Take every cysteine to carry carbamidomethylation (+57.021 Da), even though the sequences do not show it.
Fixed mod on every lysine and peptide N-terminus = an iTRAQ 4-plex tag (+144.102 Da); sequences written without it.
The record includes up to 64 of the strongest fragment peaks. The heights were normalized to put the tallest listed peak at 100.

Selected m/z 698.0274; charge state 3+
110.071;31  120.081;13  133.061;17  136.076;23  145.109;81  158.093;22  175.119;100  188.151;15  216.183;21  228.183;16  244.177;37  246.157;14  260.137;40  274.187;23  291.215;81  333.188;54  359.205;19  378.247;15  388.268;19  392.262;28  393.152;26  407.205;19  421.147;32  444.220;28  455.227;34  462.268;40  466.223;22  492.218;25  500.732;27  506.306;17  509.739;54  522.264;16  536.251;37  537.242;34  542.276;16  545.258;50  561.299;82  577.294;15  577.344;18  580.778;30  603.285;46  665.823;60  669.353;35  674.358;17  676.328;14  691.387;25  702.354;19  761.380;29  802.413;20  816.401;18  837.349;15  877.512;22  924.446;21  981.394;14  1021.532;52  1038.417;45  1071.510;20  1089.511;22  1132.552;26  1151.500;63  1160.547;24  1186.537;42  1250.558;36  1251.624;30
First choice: GREEWESAALQNANTK, secure, 99%
Formula: C83[13C]6H142N26[15N]2O30; Matched intensity: 30%; Bond coverage: 9 of 15
Peak labels: 291.215 y1 +K | 392.262 y2 +T | 506.306 y3 +N | 577.344 y4 +A | 691.387 y5 +N | 466.223 b6(2+) | 509.739 b7(2+) +S | 1089.511 b8 +A | 545.258 b8(2+) | 1160.547 b9 +A | 580.778 b9(2+) | 274.187 y1-NH3 | 674.358 y5-NH3 | 802.413 y6-NH3 | 500.732 b7-H2O(2+) | 536.251 b8-H2O(2+) | 1132.552 a9 | 145.109 intact tag

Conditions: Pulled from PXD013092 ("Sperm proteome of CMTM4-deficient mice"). The origin of the sample is Mus musculus. Experimental condition: material: sperm; itraq mix: Cmtm4 knockout and wild type. The sample was digested using trypsin. The peptides were measured on Q Exactive.